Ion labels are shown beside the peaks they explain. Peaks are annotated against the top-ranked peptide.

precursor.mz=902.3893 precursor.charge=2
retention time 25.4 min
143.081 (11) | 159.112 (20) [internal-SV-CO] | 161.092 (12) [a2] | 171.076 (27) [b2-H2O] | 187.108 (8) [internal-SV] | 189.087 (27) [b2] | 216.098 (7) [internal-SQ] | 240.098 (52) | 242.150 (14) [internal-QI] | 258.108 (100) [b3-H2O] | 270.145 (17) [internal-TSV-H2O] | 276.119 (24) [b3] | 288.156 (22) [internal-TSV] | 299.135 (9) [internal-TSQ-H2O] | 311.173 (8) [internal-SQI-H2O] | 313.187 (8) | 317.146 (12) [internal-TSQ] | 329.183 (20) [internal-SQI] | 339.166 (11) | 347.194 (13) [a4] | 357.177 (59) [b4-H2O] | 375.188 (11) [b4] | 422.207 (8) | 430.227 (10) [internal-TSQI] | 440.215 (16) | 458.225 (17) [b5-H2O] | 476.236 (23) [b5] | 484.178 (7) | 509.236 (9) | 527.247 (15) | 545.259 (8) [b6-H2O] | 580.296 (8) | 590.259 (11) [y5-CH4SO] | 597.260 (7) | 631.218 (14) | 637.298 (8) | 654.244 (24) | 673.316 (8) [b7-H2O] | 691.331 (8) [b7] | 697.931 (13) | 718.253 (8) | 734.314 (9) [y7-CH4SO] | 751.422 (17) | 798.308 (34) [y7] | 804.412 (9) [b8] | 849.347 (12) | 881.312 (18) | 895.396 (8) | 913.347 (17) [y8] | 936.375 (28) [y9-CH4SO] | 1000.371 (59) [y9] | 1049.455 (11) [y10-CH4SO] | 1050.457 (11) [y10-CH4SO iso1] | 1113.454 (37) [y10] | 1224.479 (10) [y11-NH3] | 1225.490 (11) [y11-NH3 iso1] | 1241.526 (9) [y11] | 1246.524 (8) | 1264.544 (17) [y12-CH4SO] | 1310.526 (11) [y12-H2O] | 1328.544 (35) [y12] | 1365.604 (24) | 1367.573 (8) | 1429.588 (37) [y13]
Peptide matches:
  STSVTSQISN[Deamidated]GSHM[Oxidation]SYT (prob. 98%)
Elemental formula: C72H114N20O32S; Monoisotopic mass: 1802.7629 Da; Intensity explained: 73%; Backbone bonds with an ion: 9 of 16; Protein's organism: Mus musculus; Order not shown by the fragments: S1-T2, G11-T17

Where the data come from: The biological material was derived from Mus musculus. Sample details: strain: B16F10; material: cells; genotype: stable expression of TurboID-MFN2; extract: streptavidin pull-down of biotinylated proteins. Protease for the digest: trypsin. The instrument in this experiment was Q Exactive; ions were fragmented by HCD.